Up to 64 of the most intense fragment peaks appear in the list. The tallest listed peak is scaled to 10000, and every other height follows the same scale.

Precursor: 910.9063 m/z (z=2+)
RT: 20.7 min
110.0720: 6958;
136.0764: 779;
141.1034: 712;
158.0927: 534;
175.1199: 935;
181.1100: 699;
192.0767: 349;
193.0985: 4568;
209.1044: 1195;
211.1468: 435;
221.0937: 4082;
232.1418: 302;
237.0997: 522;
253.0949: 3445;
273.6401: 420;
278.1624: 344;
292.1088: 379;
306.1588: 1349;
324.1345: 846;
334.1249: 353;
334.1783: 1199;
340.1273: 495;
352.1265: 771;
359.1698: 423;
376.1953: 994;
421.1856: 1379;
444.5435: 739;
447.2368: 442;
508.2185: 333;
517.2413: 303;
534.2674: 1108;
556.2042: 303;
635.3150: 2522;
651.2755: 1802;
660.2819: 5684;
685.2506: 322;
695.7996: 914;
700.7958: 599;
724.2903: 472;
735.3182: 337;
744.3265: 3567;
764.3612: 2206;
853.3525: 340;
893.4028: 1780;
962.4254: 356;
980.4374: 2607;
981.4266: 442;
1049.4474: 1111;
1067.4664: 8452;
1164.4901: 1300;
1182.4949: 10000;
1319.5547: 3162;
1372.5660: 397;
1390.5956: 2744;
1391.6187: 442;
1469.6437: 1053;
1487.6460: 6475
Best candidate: GYLPAHDSSEETSAGSGR
Confidence: firm
Next best: nothing close
Molecular formula: C74H113N23O31 | Share of listed intensity explained: 92% | Cleavages seen: 15 of 17 | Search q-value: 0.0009 | Organism: Haloferax volcanii | Cleavage: one end was not made by the enzyme | Stretches of unproven order: G1-Y2, G15-S16
Annotated peaks:
* 175.1199 = y1
* 232.1418 = y2
* 376.1953 = y4
* 447.2368 = y5
* 534.2674 = y6
* 635.3150 = y7
* 764.3612 = y8
* 893.4028 = y9
* 980.4374 = y10
* 1067.4664 = y11
* 1182.4949 = y12
* 1319.5547 = y13
* 660.2819 = y13²⁺
* 1390.5956 = y14
* 695.7996 = y14²⁺
* 1487.6460 = y15
* 744.3265 = y15²⁺
* 221.0937 = b2
* 334.1783 = b3
* 158.0927 = y1-NH3
* 359.1698 = y4-NH3
* 517.2413 = y6-NH3
* 962.4254 = y10-H2O
* 1049.4474 = y11-H2O
* 1164.4901 = y12-H2O
* 651.2755 = y13-H2O²⁺
* 1469.6437 = y15-H2O
* 735.3182 = y15-H2O²⁺
* 193.0985 = a2
* 181.1100 = int(AH-CO)
* 209.1044 = int(AH)
* 211.1468 = int(LP)
* 253.0949 = int(HD)
* 306.1588 = int(PAH)
* 324.1345 = int(AHD)
* 340.1273 = int(HDS)
* 421.1856 = int(PAHD)
* 508.2185 = int(PAHDS)
* 110.0720 = immonium H
* 136.0764 = immonium Y

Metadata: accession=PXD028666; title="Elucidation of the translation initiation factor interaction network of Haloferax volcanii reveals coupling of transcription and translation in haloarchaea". The sample was prepared from Haloferax volcanii. Recorded for this sample: material: cytoplasmic extract, nickel affinity eluate; extract: His6-tag co-affinity isolation, tryptic digest. Cleaved with trypsin. Recorded with HCD fragmentation (instrument: LTQ Orbitrap Velos).